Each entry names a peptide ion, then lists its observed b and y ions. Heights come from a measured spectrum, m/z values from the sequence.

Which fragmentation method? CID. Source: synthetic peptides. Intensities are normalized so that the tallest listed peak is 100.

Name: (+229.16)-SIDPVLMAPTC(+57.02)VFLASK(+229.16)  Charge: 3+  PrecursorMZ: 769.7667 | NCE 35
376.276;61 = y1
430.286;4 = b2
463.308;100 = y2
527.302;2 = y7++
534.345;54 = y3
545.313;7 = b3
626.352;23 = y9++
642.366;2 = b4
647.429;21 = y4
661.871;18 = y10++
727.391;9 = y11++
741.434;23 = b5
794.497;26 = y5
854.518;28 = b6
893.566;4 = y6
985.559;54 = b7
1056.596;67 = b8
1251.697;18 = y9
1513.796;2 = b12

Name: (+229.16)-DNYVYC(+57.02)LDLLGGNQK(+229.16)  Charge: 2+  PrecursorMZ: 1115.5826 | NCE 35
345.197;10 = b1
376.276;12 = y1
459.240;11 = b2
504.334;8 = y2
593.853;26 = y9++
618.377;6 = y3
622.303;41 = b3
675.399;15 = y4
721.372;51 = b4
732.420;77 = y5
845.504;35 = y6
884.435;40 = b5
886.466;1 = y13++
958.588;100 = y7
1044.466;24 = b6
1073.615;39 = y8
1157.550;16 = b7
1186.699;17 = y9
1272.577;100 = b8
1346.730;37 = y10
1385.661;32 = b9
1498.745;37 = b10
1509.793;51 = y11
1555.766;6 = b11
1608.862;15 = y12
1612.788;3 = b12
1726.831;5 = b13
1771.925;5 = y13
1854.889;5 = b14
1885.968;14 = y14

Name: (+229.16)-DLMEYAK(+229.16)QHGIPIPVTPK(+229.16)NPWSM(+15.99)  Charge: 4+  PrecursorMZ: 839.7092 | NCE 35
253.085;2 = y2
345.197;4 = b1
439.165;2 = y3
458.281;1 = b2
525.618;7 = b9+++
536.217;14 = y4
544.625;19 = b10+++
552.789;22 = y7++
582.320;59 = b11+++
603.313;13 = y8++
614.671;11 = b12+++
650.260;10 = y5
652.366;93 = b13+++
652.847;17 = y9++
655.365;4 = b7++
683.038;2 = y16+++
684.717;8 = b14+++
701.374;64 = y10++
718.364;57 = b4
719.394;10 = b8++
751.422;51 = b16+++
757.916;9 = y11++
783.773;6 = b17+++
787.924;14 = b9++
802.124;3 = y17+++
806.442;32 = y12++
816.434;14 = b10++
825.803;4 = y18+++
862.984;1 = y13++
872.976;93 = b11++
880.158;2 = y19+++
881.428;2 = b5
891.495;2 = y14++
902.859;70 = b18+++
921.503;2 = b12++
940.873;68 = b19+++
960.024;1 = y15++
973.224;6 = b20+++
978.045;100 = b13++
1007.518;2 = y6
1026.571;4 = b14++
1035.250;30 = b21+++
1064.261;20 = b22+++
1076.105;31 = b15++
1104.571;32 = y7
1126.629;34 = b16++
1205.619;13 = y8
1304.687;2 = y9
1384.254;1 = y20++
1401.740;13 = y10
1437.781;4 = b8
1611.877;3 = y12